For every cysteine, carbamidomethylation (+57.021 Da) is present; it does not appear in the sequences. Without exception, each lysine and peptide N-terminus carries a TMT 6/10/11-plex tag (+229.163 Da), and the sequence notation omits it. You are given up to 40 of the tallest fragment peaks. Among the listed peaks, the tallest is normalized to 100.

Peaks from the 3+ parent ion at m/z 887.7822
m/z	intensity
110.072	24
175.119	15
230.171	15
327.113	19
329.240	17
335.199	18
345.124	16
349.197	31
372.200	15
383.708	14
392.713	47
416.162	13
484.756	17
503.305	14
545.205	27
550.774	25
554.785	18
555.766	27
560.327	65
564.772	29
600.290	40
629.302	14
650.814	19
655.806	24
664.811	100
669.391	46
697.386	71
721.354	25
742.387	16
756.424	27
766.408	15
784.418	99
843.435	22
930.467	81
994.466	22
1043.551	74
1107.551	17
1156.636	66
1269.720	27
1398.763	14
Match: VSSGHSPSCAEILLSTIQEM(ox)NR
Estimated probability: 0.99
Molecular formula: C107[13C]4H186N31[15N]O39S2
Precursor mass error: +5.5 ppm
Share of listed intensity explained: 94%
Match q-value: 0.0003
From protein: Diguanylate cyclase (Dhaf_3290, B8G2F8)
Residues: 10-31
Protein's organism: Desulfitobacterium hafniense
Observed mass: 2660.325 Da
Stretches of unproven order: P7-S8, S15-N21
Peak labels: 110.072 immonium H, 175.119 y1, 230.171 tag ion, 327.113 internal PSC-H2O, 329.240 b1, 345.124 internal PSC, 349.197 b5^2, 372.200 y3-CH4SO, 383.708 b6-H2O^2, 392.713 b6^2, 416.162 internal PSCA, 484.756 b8^2, 503.305 b3, 545.205 internal PSCAE, 555.766 b9-H2O^2, 560.327 b4, 564.772 b9^2, 600.290 b10^2, 629.302 y5-CH4SO, 655.806 b11-H2O^2, 664.811 b11^2, 669.391 a5, 697.386 b5, 721.354 b12^2, 742.387 y6-CH4SO, 756.424 a6, 766.408 b6-H2O, 784.418 b6, 843.435 y7-CH4SO, 930.467 y8-CH4SO, 994.466 y8, 1043.551 y9-CH4SO, 1107.551 y9, 1156.636 y10-CH4SO, 1269.720 y11-CH4SO, 1398.763 y12-CH4SO

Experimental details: The sample was obtained from Desulfitobacterium hafniense DCB-2. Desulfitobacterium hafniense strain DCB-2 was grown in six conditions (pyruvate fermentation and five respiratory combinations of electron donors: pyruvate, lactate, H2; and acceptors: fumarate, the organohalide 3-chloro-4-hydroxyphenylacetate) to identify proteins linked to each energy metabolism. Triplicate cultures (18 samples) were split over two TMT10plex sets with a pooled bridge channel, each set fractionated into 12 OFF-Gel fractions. Sample details: strain: DCB-2; material: cells; extract: OFF-Gel peptide fraction; fraction: 05. Enzymatic digestion was performed using trypsin. Instrument used: Orbitrap Fusion Lumos. Fragmentation used: HCD.